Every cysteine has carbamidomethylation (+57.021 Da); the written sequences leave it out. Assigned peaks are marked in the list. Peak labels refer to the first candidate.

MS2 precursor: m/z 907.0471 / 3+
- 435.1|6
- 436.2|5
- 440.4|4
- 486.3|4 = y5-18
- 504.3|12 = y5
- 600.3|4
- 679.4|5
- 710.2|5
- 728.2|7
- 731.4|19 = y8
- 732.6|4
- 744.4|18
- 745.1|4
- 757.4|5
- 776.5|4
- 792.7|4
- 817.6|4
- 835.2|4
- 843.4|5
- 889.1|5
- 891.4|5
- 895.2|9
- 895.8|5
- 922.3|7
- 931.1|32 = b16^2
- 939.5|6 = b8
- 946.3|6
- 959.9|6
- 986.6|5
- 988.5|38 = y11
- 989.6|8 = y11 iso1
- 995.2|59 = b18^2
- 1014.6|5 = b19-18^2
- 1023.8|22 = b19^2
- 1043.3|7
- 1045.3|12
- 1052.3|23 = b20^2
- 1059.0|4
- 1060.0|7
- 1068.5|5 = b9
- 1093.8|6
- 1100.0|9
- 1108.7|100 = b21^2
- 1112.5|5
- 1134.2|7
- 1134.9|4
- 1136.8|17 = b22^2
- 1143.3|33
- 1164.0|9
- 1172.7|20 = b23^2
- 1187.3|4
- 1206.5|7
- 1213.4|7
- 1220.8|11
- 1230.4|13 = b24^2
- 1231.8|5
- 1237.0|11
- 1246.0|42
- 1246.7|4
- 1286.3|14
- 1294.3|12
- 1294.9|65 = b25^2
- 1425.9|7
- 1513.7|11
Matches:
- VGDY[+79.9663]PVIDEFASDNEEGAGGLGADEI (confidence 60%)
- VGDYPVIDEFAS[+79.9663]DNEEGAGGLGADEI (confidence 30%)
Localization is not certain.
Precursor neutral mass: 2718.119 Da

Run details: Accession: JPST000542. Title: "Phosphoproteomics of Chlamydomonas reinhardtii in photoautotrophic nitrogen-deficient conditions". Sample details: organism: Chlamydomonas reinhardtii; material: cells; medium: photoautotrophic, nitrogen-deficient, air with 5% CO2. Digestion protease: trypsin. Instrument = LTQ Orbitrap. Expect fragment mass errors of up to 0.5 m/z.